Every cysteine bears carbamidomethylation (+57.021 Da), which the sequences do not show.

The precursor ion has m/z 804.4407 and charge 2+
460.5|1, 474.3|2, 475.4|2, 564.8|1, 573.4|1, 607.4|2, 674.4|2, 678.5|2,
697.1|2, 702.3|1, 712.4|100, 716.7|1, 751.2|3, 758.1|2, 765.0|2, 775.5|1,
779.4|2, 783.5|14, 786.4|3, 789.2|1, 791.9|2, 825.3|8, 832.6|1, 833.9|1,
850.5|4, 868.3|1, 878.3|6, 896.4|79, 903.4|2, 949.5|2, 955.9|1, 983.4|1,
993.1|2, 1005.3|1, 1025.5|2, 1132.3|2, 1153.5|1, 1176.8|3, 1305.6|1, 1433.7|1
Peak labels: 783.5 y7, 896.4 y8 +I, 1025.5 y9 +E, 825.3 b8, 712.4 y6 or b7
Match: DIILGAEIAPPSQQR
Assignment confidence: very strong
Mods: none
Precursor mass error: -0.6 ppm
Intensity explained: 76%
Cleavages seen: 3 of 14

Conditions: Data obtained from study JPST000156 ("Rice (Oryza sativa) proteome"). The sample originates from Oryza sativa. Sample details: material: undifferentiated cultured cells; extract: tryptic digest. The sample was digested using trypsin. Measured on LTQ Orbitrap. Fragment tolerance: 0.5 m/z.